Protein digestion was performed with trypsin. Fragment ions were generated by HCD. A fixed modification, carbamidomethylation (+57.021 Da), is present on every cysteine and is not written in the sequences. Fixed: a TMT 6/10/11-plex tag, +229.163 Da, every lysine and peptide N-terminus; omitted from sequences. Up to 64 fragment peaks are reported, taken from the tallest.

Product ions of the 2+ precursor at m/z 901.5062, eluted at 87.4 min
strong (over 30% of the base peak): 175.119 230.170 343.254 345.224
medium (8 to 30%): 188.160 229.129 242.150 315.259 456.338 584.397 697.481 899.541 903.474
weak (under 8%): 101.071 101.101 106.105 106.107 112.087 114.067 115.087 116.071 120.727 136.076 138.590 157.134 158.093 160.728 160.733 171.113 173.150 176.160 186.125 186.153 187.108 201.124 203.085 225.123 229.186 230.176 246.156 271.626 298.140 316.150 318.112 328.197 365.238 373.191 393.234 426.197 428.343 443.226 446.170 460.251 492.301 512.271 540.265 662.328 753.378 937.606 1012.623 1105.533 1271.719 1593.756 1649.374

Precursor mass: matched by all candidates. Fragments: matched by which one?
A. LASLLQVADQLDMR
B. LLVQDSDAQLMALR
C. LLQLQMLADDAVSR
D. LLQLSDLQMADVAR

Candidate D. b and y ions with a match: 3 for A, 3 for B, 6 for C and 14 for D.

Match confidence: 99%
Annotation:
mz,ion
230.170,cleaved tag
343.254,b1
175.119,y1
345.224,y3
315.259,a1
584.397,b3
899.541,b6
242.150,int LQ
456.338,b2
903.474,y8
229.129,y2-NH3
697.481,b4
158.093,y1-NH3
316.150,int LSD
101.071,Q immonium
246.156,y2
460.251,y4
1105.533,y10
662.328,y6
318.112,int MAD
201.124,int LS
1012.623,b7
298.140,int LSD-H2O
428.343,a2
112.087,R-NH3 immonium
443.226,y4-NH3
328.197,y3-NH3
373.191,int LQM
446.170,int QMAD
203.085,int MA
1271.719,b9
171.113,int VA